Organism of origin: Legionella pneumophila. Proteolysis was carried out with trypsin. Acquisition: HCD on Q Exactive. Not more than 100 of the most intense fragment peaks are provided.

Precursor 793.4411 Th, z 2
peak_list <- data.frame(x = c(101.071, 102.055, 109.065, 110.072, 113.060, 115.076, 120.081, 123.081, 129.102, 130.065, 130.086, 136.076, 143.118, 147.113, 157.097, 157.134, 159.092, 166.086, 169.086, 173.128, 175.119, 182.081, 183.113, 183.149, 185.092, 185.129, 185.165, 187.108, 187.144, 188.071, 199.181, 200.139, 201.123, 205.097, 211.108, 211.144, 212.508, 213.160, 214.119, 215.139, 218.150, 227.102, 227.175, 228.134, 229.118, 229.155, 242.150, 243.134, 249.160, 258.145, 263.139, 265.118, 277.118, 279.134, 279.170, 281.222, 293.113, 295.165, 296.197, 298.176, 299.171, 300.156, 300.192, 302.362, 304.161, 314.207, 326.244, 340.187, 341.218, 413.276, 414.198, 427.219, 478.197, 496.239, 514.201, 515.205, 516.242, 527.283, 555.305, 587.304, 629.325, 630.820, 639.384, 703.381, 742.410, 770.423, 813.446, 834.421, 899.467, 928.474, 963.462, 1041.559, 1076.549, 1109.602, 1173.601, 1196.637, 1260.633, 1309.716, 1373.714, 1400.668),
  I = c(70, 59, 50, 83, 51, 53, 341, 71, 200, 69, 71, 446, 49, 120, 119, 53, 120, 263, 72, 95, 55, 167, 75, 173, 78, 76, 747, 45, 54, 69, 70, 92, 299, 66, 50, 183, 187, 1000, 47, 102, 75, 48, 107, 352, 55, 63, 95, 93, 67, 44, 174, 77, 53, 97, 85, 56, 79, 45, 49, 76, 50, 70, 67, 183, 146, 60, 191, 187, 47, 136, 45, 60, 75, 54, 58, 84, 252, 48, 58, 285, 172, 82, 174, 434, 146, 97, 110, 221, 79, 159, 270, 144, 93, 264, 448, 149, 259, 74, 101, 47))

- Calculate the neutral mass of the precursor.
  1584.868 Da, from (m/z − 1.00728) × 2.

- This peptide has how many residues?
  Residues: 14.

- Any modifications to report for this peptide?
  Yes. To be listed: oxidation on M10.

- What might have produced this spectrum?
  {"VIISPLEMPM(ox)QLAK": "firm, 99%"}

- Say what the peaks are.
  101.071 = Imm-Q; 102.055 = Imm-E; 129.102 = y1-H2O; 130.086 = y1-NH3; 147.113 = y1; 185.165 = a2; 200.139 = y2-H2O; 201.123 = y2-NH3; 213.160 = b2; 218.150 = y2; 298.176 = internal ISP; 314.207 = y3-NH3; 326.244 = b3; 340.187 = internal PLE; 413.276 = b4; 427.219 = internal SPLE; 555.305 = y10-CH4SO 2+; 587.304 = y10 2+; 630.820 = y11 2+; 639.384 = y6-CH4SO; 703.381 = y6; 770.423 = y7-CH4SO; 834.421 = y7; 899.467 = y8-CH4SO; 963.462 = y8; 1076.549 = y9; 1109.602 = y10-CH4SO; 1173.601 = y10; 1196.637 = y11-CH4SO; 1260.633 = y11; 1309.716 = y12-CH4SO; 1373.714 = y12

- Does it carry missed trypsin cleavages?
  No missed cleavages.

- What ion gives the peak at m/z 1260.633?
  m/z 1260.633 is y11: the last 11 residues (SPLEMPMQLAK), charge 1+.

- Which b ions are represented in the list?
  b2, b3 and b4.